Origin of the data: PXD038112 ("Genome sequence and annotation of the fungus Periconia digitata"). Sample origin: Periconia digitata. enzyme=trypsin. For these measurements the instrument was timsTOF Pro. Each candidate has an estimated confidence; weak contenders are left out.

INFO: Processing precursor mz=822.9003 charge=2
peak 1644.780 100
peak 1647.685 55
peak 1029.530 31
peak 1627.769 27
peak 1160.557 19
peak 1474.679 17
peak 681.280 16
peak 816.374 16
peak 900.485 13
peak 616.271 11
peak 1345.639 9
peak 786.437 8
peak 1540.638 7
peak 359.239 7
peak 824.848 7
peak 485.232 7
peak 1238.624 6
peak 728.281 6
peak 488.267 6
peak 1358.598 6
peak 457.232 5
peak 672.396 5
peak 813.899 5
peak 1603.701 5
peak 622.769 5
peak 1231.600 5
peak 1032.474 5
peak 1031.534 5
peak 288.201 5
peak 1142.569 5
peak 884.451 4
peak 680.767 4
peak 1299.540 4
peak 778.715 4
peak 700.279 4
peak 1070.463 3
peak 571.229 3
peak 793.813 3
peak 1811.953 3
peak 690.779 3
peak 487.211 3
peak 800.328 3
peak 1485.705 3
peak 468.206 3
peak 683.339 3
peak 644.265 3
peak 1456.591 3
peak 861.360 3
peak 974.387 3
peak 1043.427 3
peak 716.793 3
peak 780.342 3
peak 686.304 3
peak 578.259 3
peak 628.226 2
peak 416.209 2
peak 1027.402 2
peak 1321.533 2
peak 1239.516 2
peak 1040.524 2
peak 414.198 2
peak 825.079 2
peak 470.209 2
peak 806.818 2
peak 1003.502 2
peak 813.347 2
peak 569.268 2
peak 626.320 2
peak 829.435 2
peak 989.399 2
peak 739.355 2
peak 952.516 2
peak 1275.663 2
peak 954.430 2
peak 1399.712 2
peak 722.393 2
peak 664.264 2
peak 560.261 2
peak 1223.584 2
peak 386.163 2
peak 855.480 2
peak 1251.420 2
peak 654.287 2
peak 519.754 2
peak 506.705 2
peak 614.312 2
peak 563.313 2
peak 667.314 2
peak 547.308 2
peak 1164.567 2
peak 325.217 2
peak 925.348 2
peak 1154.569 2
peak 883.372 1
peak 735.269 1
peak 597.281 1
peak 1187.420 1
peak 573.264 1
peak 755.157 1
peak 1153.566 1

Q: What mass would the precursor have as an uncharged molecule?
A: 1643.786 Da, obtained as 2 × (m/z − 1.00728).

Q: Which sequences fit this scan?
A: AVENAMENNALEALR 99%

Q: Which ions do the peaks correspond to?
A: 1644.780 (prec), 1029.530 (y9), 1160.557 (y10), 1474.679 (y13), 900.485 (y8), 616.271 (b6), 1345.639 (y12), 786.437 (y7), 359.239 (y3), 485.232 (b5), 728.281 (b7-NH3), 672.396 (y6), 813.899 (prec-H2O 2+), 1231.600 (y11), 288.201 (y2), 1142.569 (y10-H2O), 468.206 (b5-NH3), 1027.402 (b10-NH3), 414.198 (b4)